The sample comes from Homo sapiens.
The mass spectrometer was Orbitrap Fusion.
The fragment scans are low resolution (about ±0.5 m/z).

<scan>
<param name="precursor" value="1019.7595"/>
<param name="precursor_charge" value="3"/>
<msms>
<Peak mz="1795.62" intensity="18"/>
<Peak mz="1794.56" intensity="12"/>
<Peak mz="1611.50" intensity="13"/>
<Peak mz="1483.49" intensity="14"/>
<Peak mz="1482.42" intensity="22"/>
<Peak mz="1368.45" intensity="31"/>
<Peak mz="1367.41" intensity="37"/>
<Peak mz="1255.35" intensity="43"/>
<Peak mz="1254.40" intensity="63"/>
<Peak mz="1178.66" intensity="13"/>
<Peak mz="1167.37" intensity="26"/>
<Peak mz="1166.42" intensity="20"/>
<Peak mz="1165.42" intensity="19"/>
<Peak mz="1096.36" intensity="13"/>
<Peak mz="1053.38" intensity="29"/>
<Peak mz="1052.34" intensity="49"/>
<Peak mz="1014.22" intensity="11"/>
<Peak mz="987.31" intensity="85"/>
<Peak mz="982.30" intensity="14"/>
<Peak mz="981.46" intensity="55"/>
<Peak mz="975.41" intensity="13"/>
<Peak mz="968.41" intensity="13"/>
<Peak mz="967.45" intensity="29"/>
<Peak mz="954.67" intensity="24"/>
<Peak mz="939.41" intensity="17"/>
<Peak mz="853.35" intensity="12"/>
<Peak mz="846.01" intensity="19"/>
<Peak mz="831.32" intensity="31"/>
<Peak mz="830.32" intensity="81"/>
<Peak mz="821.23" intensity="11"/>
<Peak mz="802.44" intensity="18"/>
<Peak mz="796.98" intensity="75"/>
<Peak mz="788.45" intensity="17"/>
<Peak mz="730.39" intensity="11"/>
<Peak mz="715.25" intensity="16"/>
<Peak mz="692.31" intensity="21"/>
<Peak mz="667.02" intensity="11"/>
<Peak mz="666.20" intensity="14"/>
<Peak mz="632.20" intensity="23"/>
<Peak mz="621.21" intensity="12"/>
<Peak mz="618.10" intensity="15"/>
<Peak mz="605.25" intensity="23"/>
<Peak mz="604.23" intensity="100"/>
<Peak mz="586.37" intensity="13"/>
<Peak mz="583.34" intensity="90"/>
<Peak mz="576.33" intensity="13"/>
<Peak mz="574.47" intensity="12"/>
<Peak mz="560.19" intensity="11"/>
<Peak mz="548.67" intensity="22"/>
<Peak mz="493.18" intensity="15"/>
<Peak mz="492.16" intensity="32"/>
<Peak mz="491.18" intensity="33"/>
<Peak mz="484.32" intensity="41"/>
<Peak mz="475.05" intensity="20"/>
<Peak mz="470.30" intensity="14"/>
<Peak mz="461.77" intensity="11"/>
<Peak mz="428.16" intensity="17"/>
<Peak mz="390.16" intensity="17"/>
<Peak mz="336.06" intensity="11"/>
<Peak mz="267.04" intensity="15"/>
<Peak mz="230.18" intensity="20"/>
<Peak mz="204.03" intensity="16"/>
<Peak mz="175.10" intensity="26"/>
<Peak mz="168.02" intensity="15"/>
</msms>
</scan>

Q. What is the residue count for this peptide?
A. The peptide has 24 residues.

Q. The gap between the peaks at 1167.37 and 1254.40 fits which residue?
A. That is a gap of 87.03, so it matches serine (S) (residue mass 87.03).

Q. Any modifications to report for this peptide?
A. Yes. On the peptide: a TMT 6/10/11-plex tag on the N-terminus, carbamidomethylation on C1, phosphorylation on S8 and carbamidomethylation on C17.

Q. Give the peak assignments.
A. 175.10 y1+ +R, 492.16 y4+ +STE, 621.21 y5+ +E, 692.31 y6+ +A, 821.23 y7+ +E, 1052.34 y9+ +AC[Carbamidomethyl], 1167.37 y10+ +D, 1254.40 y11+ +S, 1367.41 y12+ +I, 1482.42 y13+ +D, 1794.56 y16+ +PSQ, 981.46 y17++ +S[Phospho], 390.16 b1+ +[TMT6plex]-C[Carbamidomethyl], 491.18 b2+ +T, 604.23 b3+ +L, 830.32 b5+ +PE, 967.45 b6+ +H, 484.32 b6++, 1096.36 b7+ +E, 548.67 b7++, 788.45 b11++, 846.01 b12++ +D, 1165.42 b8-H3PO4+, 583.34 b8-H3PO4++, 796.98 b12-H3PO4++, 853.35 b13-H3PO4++, 954.67 b15-H3PO4++, 576.33 a3+, 939.41 a6+, 632.20 b8++ or b9-H3PO4++, 1178.66 y21-H3PO4++ or y20++, 987.31 parent-H3PO4+++, 605.25 b3+ iso1, 831.32 b5+ iso1, 968.41 b6+ iso1, 1053.38 y9+ iso1, 1255.35 y11+ iso1, 1368.45 y12+ iso1, 1483.49 y13+ iso1

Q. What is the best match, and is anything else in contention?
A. [TMT6plex]-C[Carbamidomethyl]TLPEHES[Phospho]PSQDISDAC[Carbamidomethyl]EAESTER, almost certain, 98%

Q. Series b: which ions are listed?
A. b1, b2, b3, b5, b6, b7, b11 and b12.

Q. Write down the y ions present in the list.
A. y1, y4, y5, y6, y7, y9, y10, y11, y12, y13, y16 and y17.

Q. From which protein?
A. Leucine-rich repeat flightless-interacting protein 1 (LRRFIP1, Q32MZ4), residues 726 to 749.